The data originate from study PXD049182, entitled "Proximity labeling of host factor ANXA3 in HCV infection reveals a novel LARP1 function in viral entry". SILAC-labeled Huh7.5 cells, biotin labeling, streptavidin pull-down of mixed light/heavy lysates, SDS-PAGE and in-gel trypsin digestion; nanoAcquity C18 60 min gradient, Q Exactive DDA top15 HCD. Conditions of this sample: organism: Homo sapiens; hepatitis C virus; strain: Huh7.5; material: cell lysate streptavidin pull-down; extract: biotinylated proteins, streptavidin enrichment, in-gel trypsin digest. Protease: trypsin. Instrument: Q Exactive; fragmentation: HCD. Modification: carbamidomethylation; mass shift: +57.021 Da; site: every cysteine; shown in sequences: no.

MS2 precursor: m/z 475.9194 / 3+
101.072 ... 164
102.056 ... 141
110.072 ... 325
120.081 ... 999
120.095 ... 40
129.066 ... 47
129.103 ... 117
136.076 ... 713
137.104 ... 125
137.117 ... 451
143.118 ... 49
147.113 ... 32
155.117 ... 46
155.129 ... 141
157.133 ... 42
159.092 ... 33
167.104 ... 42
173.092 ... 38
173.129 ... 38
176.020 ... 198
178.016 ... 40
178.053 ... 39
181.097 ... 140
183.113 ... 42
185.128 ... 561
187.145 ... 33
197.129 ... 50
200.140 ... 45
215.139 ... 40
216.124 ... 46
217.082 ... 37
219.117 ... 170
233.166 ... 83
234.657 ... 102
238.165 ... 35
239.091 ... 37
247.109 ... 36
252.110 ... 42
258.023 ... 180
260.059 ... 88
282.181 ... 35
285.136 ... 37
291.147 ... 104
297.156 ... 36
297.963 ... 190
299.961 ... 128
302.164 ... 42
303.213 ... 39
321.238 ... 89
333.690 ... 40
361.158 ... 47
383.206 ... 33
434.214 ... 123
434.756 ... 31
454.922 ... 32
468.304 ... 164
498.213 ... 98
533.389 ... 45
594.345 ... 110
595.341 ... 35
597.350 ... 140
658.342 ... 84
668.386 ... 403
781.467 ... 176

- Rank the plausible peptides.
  {"M(ox)VNHFIAEFK(+8)R(+10)": "99%"}

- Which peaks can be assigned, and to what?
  [(102.06, "imm. E"), (110.07, "imm. H"), (120.08, "imm. F"), (183.11, "b2-CH4SO"), (185.13, "y1"), (219.12, "a2"), (234.66, "y3^2"), (247.11, "b2"), (252.11, "int NH"), (285.14, "int HF"), (297.16, "b3-CH4SO"), (321.24, "y2"), (361.16, "b3"), (434.21, "b4-CH4SO"), (468.30, "y3"), (498.21, "b4"), (597.35, "y4"), (668.39, "y5"), (781.47, "y6")]